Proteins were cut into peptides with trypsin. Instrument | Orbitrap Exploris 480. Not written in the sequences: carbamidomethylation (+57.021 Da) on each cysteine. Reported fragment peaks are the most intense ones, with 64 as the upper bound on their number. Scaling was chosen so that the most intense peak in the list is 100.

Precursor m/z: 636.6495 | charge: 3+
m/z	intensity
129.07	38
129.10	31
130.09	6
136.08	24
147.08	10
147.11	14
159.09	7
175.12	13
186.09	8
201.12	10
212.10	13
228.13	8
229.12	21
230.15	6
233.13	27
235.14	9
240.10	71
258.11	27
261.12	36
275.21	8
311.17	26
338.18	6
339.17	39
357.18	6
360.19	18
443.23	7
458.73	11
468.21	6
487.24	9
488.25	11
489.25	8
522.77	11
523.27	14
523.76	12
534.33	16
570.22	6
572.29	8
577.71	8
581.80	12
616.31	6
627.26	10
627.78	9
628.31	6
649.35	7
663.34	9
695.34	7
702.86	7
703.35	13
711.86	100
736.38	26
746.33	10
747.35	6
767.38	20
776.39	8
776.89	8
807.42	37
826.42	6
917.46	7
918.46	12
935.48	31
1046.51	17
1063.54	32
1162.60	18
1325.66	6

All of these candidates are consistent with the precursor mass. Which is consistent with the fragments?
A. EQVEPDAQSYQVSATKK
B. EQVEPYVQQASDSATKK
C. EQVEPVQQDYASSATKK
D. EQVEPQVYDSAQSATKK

Candidate B. Matched b and y ion counts: 9 for A, 17 for B, 9 for C and 10 for D.

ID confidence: 0.99
Fragment assignments:
m/z 147.11: y1
m/z 275.21: y2
m/z 534.33: y5
m/z 649.35: y6
m/z 736.38: y7
m/z 807.42: y8
m/z 935.48: y9
m/z 1063.54: y10
m/z 1162.60: y11
m/z 581.80: y11(2+)
m/z 1325.66: y12
m/z 663.34: y12(2+)
m/z 711.86: y13(2+)
m/z 776.39: y14(2+)
m/z 258.11: b2
m/z 357.18: b3
m/z 746.33: b6
m/z 129.10: y1-18
m/z 130.09: y1-17
m/z 917.46: y9-18
m/z 1046.51: y10-17
m/z 523.27: y10-18(2+)
m/z 523.76: y10-17(2+)
m/z 702.86: y13-18(2+)
m/z 703.35: y13-17(2+)
m/z 767.38: y14-18(2+)
m/z 240.10: b2-18
m/z 339.17: b3-18
m/z 468.21: b4-18
m/z 201.12: internal VE-28
m/z 228.13: internal QV
m/z 229.12: internal VE
m/z 230.15: internal TK
m/z 233.13: internal PY-28
m/z 261.12: internal PY
m/z 360.19: internal PYV
m/z 488.25: internal PYVQ
m/z 616.31: internal PYVQQ
m/z 136.08: imm(Y)
m/z 776.89: y14(2+) iso1